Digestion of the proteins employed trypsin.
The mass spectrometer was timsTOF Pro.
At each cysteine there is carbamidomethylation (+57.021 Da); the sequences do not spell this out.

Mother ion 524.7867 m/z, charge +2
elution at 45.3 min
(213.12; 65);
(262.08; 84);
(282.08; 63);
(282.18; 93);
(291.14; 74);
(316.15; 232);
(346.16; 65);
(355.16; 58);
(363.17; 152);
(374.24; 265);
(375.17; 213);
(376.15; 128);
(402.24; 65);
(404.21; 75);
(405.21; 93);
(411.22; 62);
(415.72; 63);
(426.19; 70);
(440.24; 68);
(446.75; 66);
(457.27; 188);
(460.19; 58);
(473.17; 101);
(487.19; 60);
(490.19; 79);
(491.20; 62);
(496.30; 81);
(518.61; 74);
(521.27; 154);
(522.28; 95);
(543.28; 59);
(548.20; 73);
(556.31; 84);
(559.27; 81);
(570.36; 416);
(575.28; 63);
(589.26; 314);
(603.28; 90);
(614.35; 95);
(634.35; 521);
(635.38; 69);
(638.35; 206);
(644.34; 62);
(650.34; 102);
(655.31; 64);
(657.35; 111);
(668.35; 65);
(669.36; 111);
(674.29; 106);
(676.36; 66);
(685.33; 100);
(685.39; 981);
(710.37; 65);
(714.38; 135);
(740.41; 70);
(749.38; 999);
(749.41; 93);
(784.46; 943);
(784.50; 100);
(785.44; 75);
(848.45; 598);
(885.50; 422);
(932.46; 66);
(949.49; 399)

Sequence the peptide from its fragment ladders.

Precursor: m/z 524.7867; charge: 2+; neutral mass: 1047.559 Da.

y ions in order from the C-terminus, measured from water plus a proton (19.018):
y ion 374.24: +355.22 = an unresolved gap
y ion 521.27: +147.03 = M(+15.99)
y ion 634.35: +113.08 = L/I
y ion 749.38: +115.03 = D
y ion 848.45: +99.07 = V
y ion 949.49: +101.04 = T
Remainder from the last y ion to MH+: 99.08 = V

From these steps alone: VTVDLM[Oxidation][355.22 Da]. Each L may be isoleucine.

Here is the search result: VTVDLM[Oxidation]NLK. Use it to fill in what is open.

NLK weighs 355.222, for the gap of 355.22.
Peptide mass: 1047.563 Da (calculated).

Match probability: 99%
Fragment ions: b3-18 (282.18), int TVD (316.15), y3 (374.24), int LM[Oxidation]N (375.17), int DLM[Oxidation] (376.15), y7-18(2+) (415.72), y4-64 (457.27), int DLM[Oxidation]N (490.19), y4 (521.27), y5-64 (570.36), y5 (634.35), y6-64 (685.39), y6 (749.38), y7-64 (784.46), y7 (848.45), y8-64 (885.50), y8-17 (932.46), y8 (949.49)